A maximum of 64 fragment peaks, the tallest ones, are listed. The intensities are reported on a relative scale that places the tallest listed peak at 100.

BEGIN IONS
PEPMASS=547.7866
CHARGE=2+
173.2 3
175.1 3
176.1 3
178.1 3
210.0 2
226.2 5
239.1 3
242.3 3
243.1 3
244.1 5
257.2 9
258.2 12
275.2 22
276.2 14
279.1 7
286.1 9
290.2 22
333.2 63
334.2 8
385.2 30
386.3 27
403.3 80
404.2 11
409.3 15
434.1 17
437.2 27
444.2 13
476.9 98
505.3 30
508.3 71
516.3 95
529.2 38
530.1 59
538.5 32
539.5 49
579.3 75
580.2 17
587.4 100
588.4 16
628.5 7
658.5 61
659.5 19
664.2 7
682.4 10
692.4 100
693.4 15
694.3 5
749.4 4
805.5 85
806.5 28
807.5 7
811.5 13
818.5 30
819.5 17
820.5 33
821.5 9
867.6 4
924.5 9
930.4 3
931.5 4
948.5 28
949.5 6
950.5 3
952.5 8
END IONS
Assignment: AAM[Oxidation]FAALQQK
P(correct): 99%
Molecular formula: C48H79N13O14S | Theoretical neutral mass: 1093.5590 Da | Precursor mass error: -0.3 ppm | Taxon: Saccharomyces cerevisiae | Measured neutral mass: 1093.559 Da | Order not fixed by the main ion series: none
Annotation: 257.2 is y(2)-H2O, 258.2 is y(2)-NH3, 275.2 is y(2), 290.2 is b(3), 385.2 is y(3)-H2O, 403.3 is y(3), 404.2 is y(3) 13C, 409.3 is a(4), 437.2 is b(4), 476.9 is y(8)++, 508.3 is b(5), 516.3 is y(4), 538.5 is precursor-H2O++, 579.3 is b(6), 580.2 is b(6) 13C, 587.4 is y(5), 588.4 is y(5) 13C, 658.5 is y(6), 659.5 is y(6) 13C, 692.4 is b(7), 693.4 is b(7) 13C, 805.5 is y(7), 806.5 is y(7) 13C, 820.5 is b(8), 821.5 is b(8) 13C, 930.4 is b(9)-H2O, 931.5 is b(9)-NH3, 948.5 is b(9), 949.5 is b(9) 13C, 952.5 is y(8)

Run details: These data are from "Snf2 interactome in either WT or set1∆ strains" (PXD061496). The sample was prepared from Saccharomyces cerevisiae. Sample details: material: Snf2-GFP affinity purification; extract: GFP nanobody pull-down, in-gel trypsin digest. Protease for the digest: trypsin. Acquisition instrument: Orbitrap Fusion. Fragment tolerance: 0.5 m/z.